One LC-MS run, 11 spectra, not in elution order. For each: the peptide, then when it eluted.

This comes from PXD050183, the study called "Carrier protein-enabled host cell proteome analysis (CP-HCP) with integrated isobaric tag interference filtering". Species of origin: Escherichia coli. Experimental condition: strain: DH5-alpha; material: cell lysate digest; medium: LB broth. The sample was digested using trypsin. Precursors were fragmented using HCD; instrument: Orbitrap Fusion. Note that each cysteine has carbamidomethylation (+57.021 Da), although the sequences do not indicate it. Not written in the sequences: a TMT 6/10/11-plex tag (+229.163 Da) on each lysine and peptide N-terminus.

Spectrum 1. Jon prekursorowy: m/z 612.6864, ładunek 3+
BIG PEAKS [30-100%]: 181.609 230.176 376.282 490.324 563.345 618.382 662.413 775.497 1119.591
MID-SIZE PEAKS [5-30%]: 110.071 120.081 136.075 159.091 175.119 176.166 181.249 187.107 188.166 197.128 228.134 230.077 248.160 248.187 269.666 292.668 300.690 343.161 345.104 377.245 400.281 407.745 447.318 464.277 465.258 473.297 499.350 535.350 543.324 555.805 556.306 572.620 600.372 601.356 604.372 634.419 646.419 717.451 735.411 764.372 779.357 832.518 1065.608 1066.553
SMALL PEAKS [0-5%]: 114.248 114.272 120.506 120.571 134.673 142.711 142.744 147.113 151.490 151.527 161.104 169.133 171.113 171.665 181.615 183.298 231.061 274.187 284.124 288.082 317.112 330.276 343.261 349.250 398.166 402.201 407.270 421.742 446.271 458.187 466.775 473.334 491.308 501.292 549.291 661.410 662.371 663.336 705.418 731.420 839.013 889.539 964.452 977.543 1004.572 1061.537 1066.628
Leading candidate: FSVVIGGDDVQNK, 99%
Identified fragments: 120.081 [imm(F)] | 171.113 [int IG] | 187.107 [int SV] | 228.134 [int VQ] | 230.077 [int GGD] | 231.061 [int DD] | 288.082 [int GDD] | 343.161 [int DVQ] | 349.250 [a1] | 376.282 [y1] | 377.245 [b1] | 407.745 [y5-H2O++] | 446.271 [b2-H2O] | 464.277 [b2] | 465.258 [y6-H2O++] | 473.297 [y2-NH3] | 490.324 [y2] | 535.350 [a3] | 563.345 [b3] | 600.372 [y3-H2O] | 601.356 [y3-NH3] | 618.382 [y3] | 634.419 [a4] | 662.413 [b4] | 717.451 [y4] | 775.497 [b5] | 832.518 [b6] | 889.539 [b7] | 1004.572 [b8] | 1061.537 [y8] | 1119.591 [b9]
Recorded at 47.6 min

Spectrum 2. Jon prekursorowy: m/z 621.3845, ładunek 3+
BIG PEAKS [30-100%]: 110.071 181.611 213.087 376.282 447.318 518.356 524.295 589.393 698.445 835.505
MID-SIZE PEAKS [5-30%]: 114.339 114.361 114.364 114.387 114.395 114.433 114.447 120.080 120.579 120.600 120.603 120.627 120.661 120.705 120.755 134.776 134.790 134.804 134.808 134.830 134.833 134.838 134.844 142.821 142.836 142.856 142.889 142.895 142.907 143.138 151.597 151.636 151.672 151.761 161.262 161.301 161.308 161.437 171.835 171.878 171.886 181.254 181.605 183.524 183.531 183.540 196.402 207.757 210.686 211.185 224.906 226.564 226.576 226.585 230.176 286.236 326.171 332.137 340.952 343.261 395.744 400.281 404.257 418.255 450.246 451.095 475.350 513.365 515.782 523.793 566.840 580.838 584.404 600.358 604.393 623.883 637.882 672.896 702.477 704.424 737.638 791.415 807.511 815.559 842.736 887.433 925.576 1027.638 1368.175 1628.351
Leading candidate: LGLANHPDLIAAAK, 99%
Identified fragments: 110.071 [imm(H)] | 213.087 [int PD] | 343.261 [b1] | 376.282 [y1] | 400.281 [b2] | 418.255 [b6++] | 447.318 [y2] | 513.365 [b3] | 515.782 [b8-NH3++] | 518.356 [y3] | 524.295 [b8++] | 580.838 [b9++] | 584.404 [b4] | 589.393 [y4] | 672.896 [b11++] | 698.445 [b5] | 702.477 [y5] | 807.511 [a6] | 815.559 [y6] | 835.505 [b6] | 1027.638 [y8]
Recorded at 45.2 min

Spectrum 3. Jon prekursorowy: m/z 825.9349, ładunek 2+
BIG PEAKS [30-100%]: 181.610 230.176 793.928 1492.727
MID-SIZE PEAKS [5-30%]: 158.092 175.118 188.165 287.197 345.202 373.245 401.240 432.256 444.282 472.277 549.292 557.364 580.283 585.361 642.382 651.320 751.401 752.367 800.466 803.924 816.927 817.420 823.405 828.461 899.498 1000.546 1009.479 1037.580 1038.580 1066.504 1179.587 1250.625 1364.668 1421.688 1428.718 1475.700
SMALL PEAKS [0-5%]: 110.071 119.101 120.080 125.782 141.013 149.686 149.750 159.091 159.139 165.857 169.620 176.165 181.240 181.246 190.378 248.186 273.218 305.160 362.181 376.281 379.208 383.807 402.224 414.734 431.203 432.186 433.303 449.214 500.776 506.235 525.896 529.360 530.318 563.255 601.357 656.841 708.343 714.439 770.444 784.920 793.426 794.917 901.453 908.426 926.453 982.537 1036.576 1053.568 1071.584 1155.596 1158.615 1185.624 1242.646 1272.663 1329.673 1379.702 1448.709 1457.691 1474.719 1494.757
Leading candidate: GNALGWATAGGSGFR, 99%
Identified fragments: 120.080 [imm(F)] | 158.092 [y1-NH3] | 159.091 [imm(W)] | 175.118 [y1] | 287.197 [b1] | 305.160 [y2-NH3] | 362.181 [y3-NH3] | 373.245 [a2] | 379.208 [y3] | 401.240 [b2] | 444.282 [a3] | 449.214 [y4-NH3] | 472.277 [b3] | 506.235 [y5-NH3] | 557.364 [a4] | 563.255 [y6-NH3] | 580.283 [y6] | 585.361 [b4] | 642.382 [b5] | 651.320 [y7] | 752.367 [y8] | 800.466 [a6] | 816.927 [precursor-H2O++] | 817.420 [precursor-NH3++] | 823.405 [y9] | 828.461 [b6] | 899.498 [b7] | 982.537 [b8-H2O] | 1000.546 [b8] | 1009.479 [y10] | 1053.568 [b9-H2O] | 1066.504 [y11] | 1071.584 [b9] | 1179.587 [y12] | 1185.624 [b11] | 1250.625 [y13] | 1272.663 [b12] | 1329.673 [b13] | 1364.668 [y14]
Recorded at 30.1 min

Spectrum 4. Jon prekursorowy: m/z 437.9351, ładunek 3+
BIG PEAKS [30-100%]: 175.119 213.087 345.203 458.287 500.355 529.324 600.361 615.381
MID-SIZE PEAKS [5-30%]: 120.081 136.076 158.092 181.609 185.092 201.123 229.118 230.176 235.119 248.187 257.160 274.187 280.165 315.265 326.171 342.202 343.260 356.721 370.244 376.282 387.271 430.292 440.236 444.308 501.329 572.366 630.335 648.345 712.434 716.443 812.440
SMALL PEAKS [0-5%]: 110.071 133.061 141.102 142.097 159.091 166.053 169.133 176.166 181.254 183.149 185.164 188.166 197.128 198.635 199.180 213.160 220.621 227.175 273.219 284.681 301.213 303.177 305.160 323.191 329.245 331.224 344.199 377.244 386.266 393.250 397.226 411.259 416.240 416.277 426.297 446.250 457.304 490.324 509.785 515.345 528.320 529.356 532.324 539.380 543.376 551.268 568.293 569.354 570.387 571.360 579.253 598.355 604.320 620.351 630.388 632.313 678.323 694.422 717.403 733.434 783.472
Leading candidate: DLAAPDIIVR, 99%
Identified fragments: 158.092 [y1-NH3] | 175.119 [y1] | 185.092 [int PD-CO] | 185.164 [int IV-CO] | 199.180 [int II-CO] | 201.123 [int DI-CO] | 213.087 [int PD] | 213.160 [int IV] | 227.175 [int II] | 229.118 [int DI] | 257.160 [y2-NH3] | 274.187 [y2] | 326.171 [int PDI] | 342.202 [int DII] | 356.721 [y6++] | 370.244 [y3-NH3] | 387.271 [y3] | 500.355 [y4] | 598.355 [y5-NH3] | 600.361 [b4] | 615.381 [y5] | 694.422 [y6-H2O] | 712.434 [y6] | 783.472 [y7] | 812.440 [b6]
Recorded at 38.5 min

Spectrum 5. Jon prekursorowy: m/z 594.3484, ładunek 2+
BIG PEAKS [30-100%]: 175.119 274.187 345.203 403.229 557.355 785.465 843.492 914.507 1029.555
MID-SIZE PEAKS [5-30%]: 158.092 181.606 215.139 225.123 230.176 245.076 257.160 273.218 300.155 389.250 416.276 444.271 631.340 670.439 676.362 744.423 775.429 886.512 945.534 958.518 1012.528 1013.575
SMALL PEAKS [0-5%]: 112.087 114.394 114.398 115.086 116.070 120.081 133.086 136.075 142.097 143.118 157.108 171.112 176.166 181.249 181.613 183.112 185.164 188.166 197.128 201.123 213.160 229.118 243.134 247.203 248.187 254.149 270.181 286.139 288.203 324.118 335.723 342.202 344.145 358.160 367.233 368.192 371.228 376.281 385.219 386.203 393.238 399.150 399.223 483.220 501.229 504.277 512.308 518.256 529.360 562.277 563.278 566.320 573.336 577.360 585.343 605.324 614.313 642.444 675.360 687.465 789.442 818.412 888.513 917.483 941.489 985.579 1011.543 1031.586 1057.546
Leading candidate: DVLIDEVR, 99%
Identified fragments: 112.087 [imm(R-NH3)] | 157.108 [y1-H2O] | 158.092 [y1-NH3] | 175.119 [y1] | 185.164 [int VL-CO] | 201.123 [int ID-CO] | 213.160 [int VL] | 229.118 [int ID] | 245.076 [int DE] | 257.160 [y2-NH3] | 274.187 [y2] | 342.202 [int LID] | 344.145 [int DEV] | 345.203 [b1] | 358.160 [int IDE] | 385.219 [y3-H2O] | 386.203 [y3-NH3] | 403.229 [y3] | 416.276 [a2] | 444.271 [b2] | 501.229 [y4-NH3] | 518.256 [y4] | 529.360 [a3] | 557.355 [b3] | 585.343 [precursor-H2O++] | 614.313 [y5-NH3] | 631.340 [y5] | 670.439 [b4] | 744.423 [y6] | 785.465 [b5] | 843.492 [y7] | 886.512 [a6] | 914.507 [b6] | 985.579 [a7] | 1013.575 [b7]
Recorded at 18.4 min

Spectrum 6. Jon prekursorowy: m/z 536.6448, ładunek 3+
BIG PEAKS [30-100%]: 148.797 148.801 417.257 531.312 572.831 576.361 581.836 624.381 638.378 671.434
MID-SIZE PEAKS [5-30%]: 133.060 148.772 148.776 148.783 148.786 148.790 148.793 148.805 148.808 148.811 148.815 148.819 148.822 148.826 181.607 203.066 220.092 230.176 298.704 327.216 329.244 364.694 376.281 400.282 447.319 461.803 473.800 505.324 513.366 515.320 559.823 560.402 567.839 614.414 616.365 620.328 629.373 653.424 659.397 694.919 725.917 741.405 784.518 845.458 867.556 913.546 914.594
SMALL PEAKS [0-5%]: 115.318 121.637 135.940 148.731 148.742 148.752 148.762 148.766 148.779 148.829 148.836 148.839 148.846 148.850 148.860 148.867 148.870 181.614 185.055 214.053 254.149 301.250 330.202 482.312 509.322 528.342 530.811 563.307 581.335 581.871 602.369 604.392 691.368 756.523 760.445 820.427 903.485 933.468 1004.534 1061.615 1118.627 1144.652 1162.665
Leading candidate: MKDIDTLISN, 99%
Identified fragments: 133.060 [y1] | 203.066 [y2-NH3] | 220.092 [y2] | 417.257 [b3++] | 473.800 [b4++] | 531.312 [b5++] | 572.831 [b6-H2O++] | 581.836 [b6++] | 629.373 [b7-H2O++] | 638.378 [b7++] | 694.919 [b8++] | 1061.615 [b5] | 1144.652 [b6-H2O] | 1162.665 [b6]
Recorded at 51.5 min

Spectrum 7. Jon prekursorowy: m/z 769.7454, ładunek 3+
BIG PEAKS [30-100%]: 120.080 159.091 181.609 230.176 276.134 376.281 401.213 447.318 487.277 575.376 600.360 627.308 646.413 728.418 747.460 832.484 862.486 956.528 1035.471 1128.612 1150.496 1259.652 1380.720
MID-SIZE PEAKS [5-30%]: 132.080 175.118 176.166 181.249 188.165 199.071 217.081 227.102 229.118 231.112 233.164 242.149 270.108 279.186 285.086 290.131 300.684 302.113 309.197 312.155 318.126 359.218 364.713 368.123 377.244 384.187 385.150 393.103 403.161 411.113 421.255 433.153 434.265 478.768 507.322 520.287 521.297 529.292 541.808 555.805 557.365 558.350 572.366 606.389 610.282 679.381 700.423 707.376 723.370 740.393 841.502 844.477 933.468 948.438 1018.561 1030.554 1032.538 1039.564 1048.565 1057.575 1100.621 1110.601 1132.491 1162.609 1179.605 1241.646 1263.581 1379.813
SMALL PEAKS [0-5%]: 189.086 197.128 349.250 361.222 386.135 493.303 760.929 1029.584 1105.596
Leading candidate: EQLQLDTAMWDTAQAK, 99%
Identified fragments: 159.091 [imm(W)] | 189.086 [int DT-CO] | 199.071 [int DT-H2O] | 217.081 [int DT] | 229.118 [int LD] | 242.149 [int QL] | 290.131 [int MW-CO] | 302.113 [int WD] | 318.126 [int MW] | 359.218 [b1] | 376.281 [y1] | 385.150 [int WDT-H2O] | 403.161 [int WDT] | 433.153 [int MWD] | 447.318 [y2] | 487.277 [b2] | 557.365 [y3-H2O] | 558.350 [y3-NH3] | 572.366 [a3] | 575.376 [y3] | 600.360 [b3] | 646.413 [y4] | 700.423 [a4] | 728.418 [b4] | 747.460 [y5] | 841.502 [b5] | 844.477 [y6-H2O] | 862.486 [y6] | 956.528 [b6] | 1029.584 [a7] | 1030.554 [y7-H2O] | 1039.564 [b7-H2O] | 1048.565 [y7] | 1057.575 [b7] | 1100.621 [a8] | 1110.601 [b8-H2O] | 1128.612 [b8] | 1179.605 [y8] | 1241.646 [b9-H2O] | 1259.652 [b9]
Recorded at 82.8 min

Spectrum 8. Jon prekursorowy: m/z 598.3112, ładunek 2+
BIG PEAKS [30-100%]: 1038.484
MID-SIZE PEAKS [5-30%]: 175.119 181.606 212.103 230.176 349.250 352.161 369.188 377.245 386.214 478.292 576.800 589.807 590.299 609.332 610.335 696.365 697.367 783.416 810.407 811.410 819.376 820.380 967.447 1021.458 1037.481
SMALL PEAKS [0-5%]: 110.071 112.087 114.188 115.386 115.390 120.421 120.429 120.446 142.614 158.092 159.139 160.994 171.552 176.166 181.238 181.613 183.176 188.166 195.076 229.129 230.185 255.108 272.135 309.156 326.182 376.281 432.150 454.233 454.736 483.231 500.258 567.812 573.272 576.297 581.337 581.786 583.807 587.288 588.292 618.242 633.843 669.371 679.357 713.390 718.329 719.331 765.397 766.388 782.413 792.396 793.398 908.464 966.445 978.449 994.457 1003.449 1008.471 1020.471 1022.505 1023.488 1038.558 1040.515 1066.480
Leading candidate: FTMSNPNR, 99%
Identified fragments: 112.087 [imm(R-NH3)] | 158.092 [y1-NH3] | 175.119 [y1] | 272.135 [y2-NH3] | 349.250 [a1] | 369.188 [y3-NH3] | 377.245 [b1] | 386.214 [y3] | 478.292 [b2] | 483.231 [y4-NH3] | 500.258 [y4] | 581.337 [a3] | 587.288 [y5] | 609.332 [b3] | 696.365 [b4] | 718.329 [y6] | 782.413 [a5] | 792.396 [b5-H2O] | 810.407 [b5] | 819.376 [y7]
Recorded at 7.3 min

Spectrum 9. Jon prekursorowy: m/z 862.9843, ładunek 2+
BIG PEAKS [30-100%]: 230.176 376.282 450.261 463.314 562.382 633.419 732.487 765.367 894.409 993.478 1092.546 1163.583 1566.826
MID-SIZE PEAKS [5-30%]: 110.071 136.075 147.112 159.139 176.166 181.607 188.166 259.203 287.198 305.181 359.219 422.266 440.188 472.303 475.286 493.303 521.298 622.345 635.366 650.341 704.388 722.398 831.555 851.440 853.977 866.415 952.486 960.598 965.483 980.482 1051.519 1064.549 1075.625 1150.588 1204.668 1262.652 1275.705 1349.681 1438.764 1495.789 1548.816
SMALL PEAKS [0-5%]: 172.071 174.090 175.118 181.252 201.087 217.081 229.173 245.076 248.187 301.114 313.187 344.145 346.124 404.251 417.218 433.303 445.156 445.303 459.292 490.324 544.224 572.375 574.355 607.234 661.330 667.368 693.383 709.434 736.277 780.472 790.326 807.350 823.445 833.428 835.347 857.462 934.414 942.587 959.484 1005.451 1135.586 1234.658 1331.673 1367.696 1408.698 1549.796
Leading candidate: GYAEDEVVAVSK, 99%
Identified fragments: 136.075 [imm(Y)] | 201.087 [int AE] | 217.081 [int ED-CO] | 245.076 [int ED] | 287.198 [b1] | 344.145 [int DEV] | 376.282 [y1] | 422.266 [a2] | 445.156 [int AEDE] | 445.303 [y2-H2O] | 450.261 [b2] | 463.314 [y2] | 493.303 [a3] | 521.298 [b3] | 562.382 [y3] | 622.345 [a4] | 633.419 [y4] | 650.341 [b4] | 732.487 [y5] | 765.367 [b5] | 831.555 [y6] | 853.977 [precursor-H2O++] | 866.415 [a6] | 894.409 [b6] | 942.587 [y7-H2O] | 960.598 [y7] | 965.483 [a7] | 993.478 [b7] | 1064.549 [a8] | 1075.625 [y8] | 1092.546 [b8] | 1135.586 [a9] | 1163.583 [b9] | 1204.668 [y9] | 1234.658 [a10] | 1262.652 [b10] | 1275.705 [y10] | 1331.673 [b11-H2O] | 1349.681 [b11] | 1438.764 [y11]
Recorded at 16.4 min

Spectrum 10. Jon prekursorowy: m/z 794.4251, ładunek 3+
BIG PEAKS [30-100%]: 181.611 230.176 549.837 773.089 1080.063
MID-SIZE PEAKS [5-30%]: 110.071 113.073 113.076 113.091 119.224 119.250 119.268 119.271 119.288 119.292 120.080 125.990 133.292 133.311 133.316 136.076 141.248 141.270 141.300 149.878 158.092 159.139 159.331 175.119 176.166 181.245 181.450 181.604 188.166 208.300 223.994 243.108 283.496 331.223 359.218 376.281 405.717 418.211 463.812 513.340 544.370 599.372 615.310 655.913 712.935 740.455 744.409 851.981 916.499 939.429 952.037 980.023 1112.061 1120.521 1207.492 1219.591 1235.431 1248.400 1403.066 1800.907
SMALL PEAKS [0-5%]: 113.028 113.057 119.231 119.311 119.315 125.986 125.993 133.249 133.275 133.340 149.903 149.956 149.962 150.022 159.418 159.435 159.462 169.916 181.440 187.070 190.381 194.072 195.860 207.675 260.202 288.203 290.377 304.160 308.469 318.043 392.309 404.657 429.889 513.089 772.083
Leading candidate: EPIKGDVLNYDEVM[+15.9949]ER, 99%
Identified fragments: 136.076 [imm(Y)] | 158.092 [y1-NH3] | 175.119 [y1] | 304.160 [y2] | 331.223 [a1] | 359.218 [b1] | 463.812 [b4++] | 549.837 [b6++] | 599.372 [b7++] | 615.310 [y5-CH4SO] | 655.913 [b8++] | 712.935 [b9++] | 740.455 [int PIKGD] | 773.089 [precursor-CH4SO+++] | 851.981 [b11++] | 916.499 [b12++]
Recorded at 24.9 min

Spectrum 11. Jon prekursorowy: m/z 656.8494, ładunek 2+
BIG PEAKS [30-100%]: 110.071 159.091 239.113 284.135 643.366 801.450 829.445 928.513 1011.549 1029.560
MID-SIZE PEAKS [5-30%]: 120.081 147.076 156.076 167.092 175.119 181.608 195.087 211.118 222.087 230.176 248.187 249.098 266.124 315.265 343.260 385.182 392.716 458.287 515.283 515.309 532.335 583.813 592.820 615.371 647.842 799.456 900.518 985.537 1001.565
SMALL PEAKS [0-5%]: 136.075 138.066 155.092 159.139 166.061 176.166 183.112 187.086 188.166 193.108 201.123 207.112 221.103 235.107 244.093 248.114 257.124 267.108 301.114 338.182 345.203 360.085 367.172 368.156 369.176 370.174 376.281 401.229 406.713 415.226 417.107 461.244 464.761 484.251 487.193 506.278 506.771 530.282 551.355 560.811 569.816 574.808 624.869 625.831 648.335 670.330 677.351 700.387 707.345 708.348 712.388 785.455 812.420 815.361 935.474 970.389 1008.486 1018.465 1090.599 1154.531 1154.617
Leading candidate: IDGQWVTHQ, 99%
Identified fragments: 110.071 [imm(H)] | 147.076 [y1] | 159.091 [imm(W)] | 183.112 [int VT-H2O] | 201.123 [int VT] | 211.118 [int TH-CO] | 221.103 [int TH-H2O] | 239.113 [int TH] | 266.124 [y2-H2O] | 267.108 [y2-NH3] | 284.135 [y2] | 301.114 [int DGQ] | 315.265 [a1] | 338.182 [int VTH] | 343.260 [b1] | 367.172 [y3-H2O] | 368.156 [y3-NH3] | 385.182 [y3] | 458.287 [b2] | 484.251 [y4] | 487.193 [int DGQW] | 515.309 [b3] | 574.808 [b8-H2O++] | 583.813 [b8++] | 615.371 [a4] | 643.366 [b4] | 647.842 [precursor-H2O++] | 648.335 [precursor-NH3++] | 670.330 [y5] | 801.450 [a5] | 812.420 [b5-NH3] | 829.445 [b5] | 900.518 [a6] | 928.513 [b6] | 1001.565 [a7] | 1011.549 [b7-H2O] | 1029.560 [b7]
Recorded at 13.2 min